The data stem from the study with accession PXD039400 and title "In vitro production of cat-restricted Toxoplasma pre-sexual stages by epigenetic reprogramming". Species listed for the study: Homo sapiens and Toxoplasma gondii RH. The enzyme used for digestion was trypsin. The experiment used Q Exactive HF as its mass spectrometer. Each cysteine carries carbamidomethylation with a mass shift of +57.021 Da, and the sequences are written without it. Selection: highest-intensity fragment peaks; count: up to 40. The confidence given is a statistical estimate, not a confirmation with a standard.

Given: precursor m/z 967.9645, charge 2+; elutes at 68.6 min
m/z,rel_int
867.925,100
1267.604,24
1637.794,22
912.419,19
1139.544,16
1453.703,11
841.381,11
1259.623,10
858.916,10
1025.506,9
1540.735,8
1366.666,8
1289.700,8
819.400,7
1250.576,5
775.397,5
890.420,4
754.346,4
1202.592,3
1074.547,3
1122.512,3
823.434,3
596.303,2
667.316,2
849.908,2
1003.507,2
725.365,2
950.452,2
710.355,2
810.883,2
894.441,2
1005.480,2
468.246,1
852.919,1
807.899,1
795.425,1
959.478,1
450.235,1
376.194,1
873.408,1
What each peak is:
376.194 y_4
667.316 y_6 +YQ
754.346 y_7 +S
841.381 y_8 +S
912.419 y_9 +A
1025.506 y_10 +L
1139.544 y_11 +N
1267.604 y_12 +Q
1366.666 y_13 +V
1453.703 y_14 +S
1540.735 y_15 +S
1637.794 y_16 +P
819.400 y_16^2+
867.925 y_17^2+ +P
1122.512 y_11-NH3
1250.576 y_12-NH3
810.883 y_16-NH3^2+
858.916 y_17-H2O^2+
894.441 y_18-H2O^2+
468.246 int(PPSSV)
596.303 int(PPSSVQ)
Putative IDs: {"EAPPSSVQNLASSYQSGGR": 0.99}
Modified residues: none
Backbone bonds with an ion: 13 of 18
Source protein: Lectin family protein (BN1205_075500, A0A0F7UWS3)
Taxon: Toxoplasma gondii